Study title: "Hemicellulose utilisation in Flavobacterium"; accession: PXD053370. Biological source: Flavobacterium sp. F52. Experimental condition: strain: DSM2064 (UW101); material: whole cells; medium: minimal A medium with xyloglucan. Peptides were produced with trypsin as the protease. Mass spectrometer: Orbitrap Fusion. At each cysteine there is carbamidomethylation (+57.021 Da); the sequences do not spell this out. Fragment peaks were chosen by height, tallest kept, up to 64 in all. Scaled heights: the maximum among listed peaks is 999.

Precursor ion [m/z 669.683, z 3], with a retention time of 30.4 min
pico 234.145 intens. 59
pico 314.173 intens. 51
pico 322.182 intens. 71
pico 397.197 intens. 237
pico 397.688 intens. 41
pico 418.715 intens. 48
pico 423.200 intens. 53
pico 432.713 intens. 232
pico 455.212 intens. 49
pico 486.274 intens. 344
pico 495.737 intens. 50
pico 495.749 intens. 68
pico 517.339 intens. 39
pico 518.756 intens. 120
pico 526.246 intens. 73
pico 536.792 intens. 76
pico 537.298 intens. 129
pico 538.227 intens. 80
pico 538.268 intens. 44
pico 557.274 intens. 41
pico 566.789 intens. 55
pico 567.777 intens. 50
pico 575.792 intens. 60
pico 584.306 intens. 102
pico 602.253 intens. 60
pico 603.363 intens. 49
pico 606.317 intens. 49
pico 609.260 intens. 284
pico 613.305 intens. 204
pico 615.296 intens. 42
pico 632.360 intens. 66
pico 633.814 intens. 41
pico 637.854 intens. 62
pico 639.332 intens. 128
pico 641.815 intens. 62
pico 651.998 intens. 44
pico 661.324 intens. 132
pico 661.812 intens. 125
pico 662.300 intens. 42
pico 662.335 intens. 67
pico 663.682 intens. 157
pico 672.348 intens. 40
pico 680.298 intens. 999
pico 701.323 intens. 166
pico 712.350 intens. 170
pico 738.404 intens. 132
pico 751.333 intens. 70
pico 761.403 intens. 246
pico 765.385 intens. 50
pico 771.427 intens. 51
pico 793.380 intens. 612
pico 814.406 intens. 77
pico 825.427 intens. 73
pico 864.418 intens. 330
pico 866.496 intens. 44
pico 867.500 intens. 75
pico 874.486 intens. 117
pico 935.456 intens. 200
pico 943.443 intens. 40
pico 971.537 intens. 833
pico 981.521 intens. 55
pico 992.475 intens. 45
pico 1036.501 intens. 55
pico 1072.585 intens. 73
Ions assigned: 517.339: y4, 632.360: y5 +D, 761.403: y6 +E, 874.486: y7 +L, 971.537: y8 +P, 486.274: y8++, 1072.585: y9 +T, 536.792: y9++, 423.200: b4, 538.227: b5 +D, 609.260: b6 +A, 680.298: b7 +A, 793.380: b8 +I, 397.197: b8++, 864.418: b9 +A, 432.713: b9++, 935.456: b10 +A, 1036.501: b11 +T, 518.756: b11++, 765.385: a8, 663.682: precursor-H2O+++, 455.212: int PLED, 712.350: int PLEDEK
Rank 1: N[+0.9840]GHLDAAIAATPLEDEKIK - 0.95
Modified residues: deamidation on N1
Calculated mass: 2006.0320 Da
Share of listed intensity explained: 65%
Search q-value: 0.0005
Neutral mass: 2006.027 Da